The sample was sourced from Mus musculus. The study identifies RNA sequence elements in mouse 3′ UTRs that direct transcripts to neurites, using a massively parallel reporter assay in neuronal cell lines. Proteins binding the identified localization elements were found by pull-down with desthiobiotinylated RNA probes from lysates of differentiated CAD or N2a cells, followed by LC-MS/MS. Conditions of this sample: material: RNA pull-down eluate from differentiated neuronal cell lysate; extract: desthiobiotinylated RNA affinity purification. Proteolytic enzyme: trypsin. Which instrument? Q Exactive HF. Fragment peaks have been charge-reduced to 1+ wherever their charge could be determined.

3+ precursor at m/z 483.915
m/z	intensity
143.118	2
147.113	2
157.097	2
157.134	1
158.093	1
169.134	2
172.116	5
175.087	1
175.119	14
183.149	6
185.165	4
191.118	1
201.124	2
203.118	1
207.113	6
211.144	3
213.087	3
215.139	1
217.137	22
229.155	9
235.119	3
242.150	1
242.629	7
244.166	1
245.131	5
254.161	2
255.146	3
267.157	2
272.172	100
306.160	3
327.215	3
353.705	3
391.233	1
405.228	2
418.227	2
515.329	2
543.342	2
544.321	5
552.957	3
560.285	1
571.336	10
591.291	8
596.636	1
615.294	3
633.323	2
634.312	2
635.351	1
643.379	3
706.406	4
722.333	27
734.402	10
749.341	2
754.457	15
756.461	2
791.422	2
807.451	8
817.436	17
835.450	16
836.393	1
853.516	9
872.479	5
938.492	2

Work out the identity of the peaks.
175.119 = y1, 272.172 = y2, 242.629 = y4++, 615.294 = y5, 327.215 = b3, 571.336 = b5, 734.402 = b6, 835.450 = b7, 418.227 = b7++, 158.093 = y1-NH3, 254.161 = y2-H2O, 255.146 = y2-NH3, 817.436 = b7-H2O, 143.118 = a2, 543.342 = a5, 706.406 = a6, 807.451 = a7, 213.087 = internal-PD, 245.131 = internal-PF

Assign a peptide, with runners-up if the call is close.
AVRPFYTMPDPR
Estimated confidence: secure

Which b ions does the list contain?
b3, b5, b6 and b7.

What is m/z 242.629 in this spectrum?
m/z 242.629, ion y4++, the last 4 residues (PDPR), charge 2+.

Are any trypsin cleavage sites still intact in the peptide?
No.

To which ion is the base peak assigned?
The signal at m/z 272.172 corresponds to y2, namely the last 2 residues (PR), charge 1+.